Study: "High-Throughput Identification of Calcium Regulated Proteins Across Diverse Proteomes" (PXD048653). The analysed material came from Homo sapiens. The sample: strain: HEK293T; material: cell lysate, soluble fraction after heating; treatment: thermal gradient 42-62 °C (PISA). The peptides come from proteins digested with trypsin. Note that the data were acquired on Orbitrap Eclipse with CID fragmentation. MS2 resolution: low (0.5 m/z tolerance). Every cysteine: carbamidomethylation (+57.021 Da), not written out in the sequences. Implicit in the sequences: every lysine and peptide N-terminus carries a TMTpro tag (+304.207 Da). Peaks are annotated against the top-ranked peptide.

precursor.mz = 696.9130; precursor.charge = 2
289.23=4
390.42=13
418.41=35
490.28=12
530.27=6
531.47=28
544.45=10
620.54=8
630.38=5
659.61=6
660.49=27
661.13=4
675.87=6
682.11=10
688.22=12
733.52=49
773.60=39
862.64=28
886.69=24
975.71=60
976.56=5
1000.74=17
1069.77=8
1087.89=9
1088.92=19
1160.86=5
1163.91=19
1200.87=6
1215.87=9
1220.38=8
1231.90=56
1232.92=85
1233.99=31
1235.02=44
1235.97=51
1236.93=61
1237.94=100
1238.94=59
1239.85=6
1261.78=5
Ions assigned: 620.54 = y5 | 733.52 = y6 | 862.64 = y7 | 975.71 = y8 | 418.41 = b1 | 531.47 = b2 | 660.49 = b3 | 773.60 = b4 | 886.69 = b5 | 1000.74 = b6 | 1087.89 = b7 | 289.23 = y2-NH3 | 490.28 = y4-NH3 | 1069.77 = b7-H2O | 1200.87 = b8-H2O | 390.42 = a1 | 688.22 = precursor-H2O++ | 976.56 = y8 iso1
What it could be:
1. LIEILNSMR (99%)
Molecular formula: C55[13C]7H110N14[15N]2O17S; Calculated mass: 1391.8131 Da; Mass error: -1.2 ppm; Explained intensity: 39%; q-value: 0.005; From protein: CBP80/20-dependent translation initiation factor (CTIF, O43310); Order taken from the database: M8-R9